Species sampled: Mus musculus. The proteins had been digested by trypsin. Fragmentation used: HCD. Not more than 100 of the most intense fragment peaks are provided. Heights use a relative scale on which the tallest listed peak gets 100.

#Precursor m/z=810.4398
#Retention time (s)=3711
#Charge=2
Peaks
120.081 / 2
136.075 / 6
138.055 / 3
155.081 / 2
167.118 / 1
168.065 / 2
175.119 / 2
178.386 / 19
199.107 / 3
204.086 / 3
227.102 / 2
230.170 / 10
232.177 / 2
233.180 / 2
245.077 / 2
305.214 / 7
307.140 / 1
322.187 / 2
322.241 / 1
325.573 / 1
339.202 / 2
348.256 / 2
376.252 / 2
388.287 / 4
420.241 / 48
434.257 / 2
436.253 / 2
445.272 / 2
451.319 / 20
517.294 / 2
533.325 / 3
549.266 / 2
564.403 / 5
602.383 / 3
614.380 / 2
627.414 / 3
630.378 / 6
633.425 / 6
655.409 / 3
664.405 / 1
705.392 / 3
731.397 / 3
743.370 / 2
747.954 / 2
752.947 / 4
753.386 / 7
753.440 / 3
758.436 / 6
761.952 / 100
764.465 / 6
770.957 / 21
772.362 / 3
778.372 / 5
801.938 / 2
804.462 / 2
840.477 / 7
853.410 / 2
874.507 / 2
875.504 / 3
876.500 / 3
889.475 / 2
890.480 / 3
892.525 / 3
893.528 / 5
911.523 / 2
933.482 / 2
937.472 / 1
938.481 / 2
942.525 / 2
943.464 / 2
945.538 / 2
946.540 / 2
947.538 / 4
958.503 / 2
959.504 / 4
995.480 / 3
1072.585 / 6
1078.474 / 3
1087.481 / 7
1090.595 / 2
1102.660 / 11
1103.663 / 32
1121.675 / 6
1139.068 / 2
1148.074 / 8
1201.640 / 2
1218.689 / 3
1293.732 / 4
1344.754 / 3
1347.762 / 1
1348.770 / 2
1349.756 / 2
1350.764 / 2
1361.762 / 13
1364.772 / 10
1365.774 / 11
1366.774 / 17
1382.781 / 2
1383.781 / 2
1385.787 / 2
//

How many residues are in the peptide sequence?
Residues: 8.

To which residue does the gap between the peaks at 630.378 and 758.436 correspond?
A residue mass of 128.059, that of glutamine (Q), matches the observed gap of 128.058.

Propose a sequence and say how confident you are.
(+304.21)-DPIQMS(+79.97)LK(+304.21)
Probability correct: 99%

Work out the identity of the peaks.
whole tag 305.214
int(PIQ) 339.202
b1 420.241
y1 451.319
b2 517.294
y2 564.403
a3 602.383
b3 630.378
y3-98 633.425
y3 731.397
b4 758.436
y4-98 764.465
b5 889.475
y5-98 892.525
b6-98 958.503
y7-98 1102.660

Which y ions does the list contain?
y1, y2 and y3.

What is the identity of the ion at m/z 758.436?
m/z 758.436 represents b4, namely the first 4 residues (DPIQ), charge 1+.

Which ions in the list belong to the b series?
b1, b2, b3, b4 and b5.

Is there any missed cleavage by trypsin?
No, none.